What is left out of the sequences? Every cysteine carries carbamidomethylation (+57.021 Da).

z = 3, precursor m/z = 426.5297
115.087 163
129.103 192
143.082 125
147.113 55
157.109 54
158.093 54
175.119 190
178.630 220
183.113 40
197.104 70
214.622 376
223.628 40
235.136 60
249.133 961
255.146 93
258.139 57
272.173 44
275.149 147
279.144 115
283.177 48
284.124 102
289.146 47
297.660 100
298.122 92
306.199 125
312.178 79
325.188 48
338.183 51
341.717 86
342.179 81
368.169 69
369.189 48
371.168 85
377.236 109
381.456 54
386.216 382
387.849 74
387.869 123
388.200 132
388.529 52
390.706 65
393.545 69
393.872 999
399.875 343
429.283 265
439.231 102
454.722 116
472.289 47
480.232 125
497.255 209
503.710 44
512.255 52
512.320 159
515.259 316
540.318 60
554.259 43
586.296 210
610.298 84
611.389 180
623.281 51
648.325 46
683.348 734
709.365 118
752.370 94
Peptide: RRDS(+79.97)PAEGGPR
Assignment confidence: confident, 99%
Also possible: -
Modified residues: phosphorylation on S4 | Formula: C47H81N20O20P | Theoretical neutral mass: 1276.5674 Da | Bond coverage: 8 of 10 | Residues the ladder does not order: none
Ion assignments:
157.11: b2++
158.09: y1-NH3
175.12: y1
214.62: b3++
249.13: b4-H3PO4++
255.15: y2-NH3
272.17: y2
284.12: y8+++
297.66: b5-H3PO4++
298.12: b4++
342.18: y7++
369.19: y4-NH3
386.22: y4
393.87: precursor-H3PO4+++
454.72: b9-H3PO4++
497.26: b4-H3PO4
503.71: b9++
512.26: y10-H3PO4++
515.26: y5
586.30: y6
683.35: y7
752.37: y8-H3PO4

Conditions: The study covers Saccharomyces cerevisiae and Homo sapiens. Sample conditions: extract: phosphopeptides (Fe(III)-IMAC enrichment). The data come from Orbitrap Fusion Lumos.